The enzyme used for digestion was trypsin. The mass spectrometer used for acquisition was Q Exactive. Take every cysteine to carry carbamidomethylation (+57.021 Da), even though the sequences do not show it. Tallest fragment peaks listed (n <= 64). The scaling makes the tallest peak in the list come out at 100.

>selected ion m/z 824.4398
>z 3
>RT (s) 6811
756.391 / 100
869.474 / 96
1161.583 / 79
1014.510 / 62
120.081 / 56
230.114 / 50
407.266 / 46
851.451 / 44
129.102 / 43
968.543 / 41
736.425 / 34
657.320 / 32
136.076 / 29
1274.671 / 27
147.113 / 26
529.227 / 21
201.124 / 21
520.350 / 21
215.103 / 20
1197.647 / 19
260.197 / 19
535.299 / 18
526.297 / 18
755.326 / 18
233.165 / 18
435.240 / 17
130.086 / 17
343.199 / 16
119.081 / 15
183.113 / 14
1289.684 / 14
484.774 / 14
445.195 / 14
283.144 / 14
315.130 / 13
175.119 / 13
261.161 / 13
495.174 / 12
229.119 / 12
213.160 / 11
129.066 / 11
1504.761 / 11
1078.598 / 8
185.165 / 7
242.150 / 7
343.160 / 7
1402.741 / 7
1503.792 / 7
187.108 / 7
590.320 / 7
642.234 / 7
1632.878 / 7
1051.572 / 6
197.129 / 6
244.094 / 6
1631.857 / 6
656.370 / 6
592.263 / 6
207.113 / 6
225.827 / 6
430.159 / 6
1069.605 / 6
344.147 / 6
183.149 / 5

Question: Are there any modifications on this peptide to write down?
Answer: No, nothing to report.

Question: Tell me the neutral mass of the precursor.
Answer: 2470.298 Da, from (m/z − 1.00728) × 3.

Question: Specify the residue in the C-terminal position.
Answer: K, lysine.

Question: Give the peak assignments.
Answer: 120.081 = imm(F); 129.066 = internal AG; 129.102 = y1-18; 130.086 = y1-17; 136.076 = imm(Y); 147.113 = y1; 183.113 = internal VT-18; 185.165 = internal VI-28; 187.108 = internal VD-28; 201.124 = internal VT; 213.160 = internal VI; 215.103 = internal VD; 229.119 = internal DI; 230.114 = internal TQ; 233.165 = internal LF-28; 242.150 = internal QL; 244.094 = internal DAG; 260.197 = y2; 261.161 = internal LF; 315.130 = internal DAGA; 343.160 = internal VDAG; 343.199 = b3; 407.266 = y3; 435.240 = b9^2; 445.195 = internal DTDI; 484.774 = b10^2; 495.174 = internal YDTD; 520.350 = y4; 526.297 = b11-18^2; 535.299 = b11^2; 590.320 = b12-18^2; 657.320 = b7; 736.425 = y6; 756.391 = b8; 851.451 = y7; 869.474 = b9; 968.543 = b10; 1014.510 = y8; 1051.572 = b11-18; 1161.583 = y9; 1197.647 = b12; 1274.671 = y10

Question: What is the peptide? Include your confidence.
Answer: KVDAGADVIVTQLFYDTDIFLK
Assignment confidence: secure

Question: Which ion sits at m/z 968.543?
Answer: m/z 968.543 represents b10, namely the first 10 residues (KVDAGADVIV), charge 1+.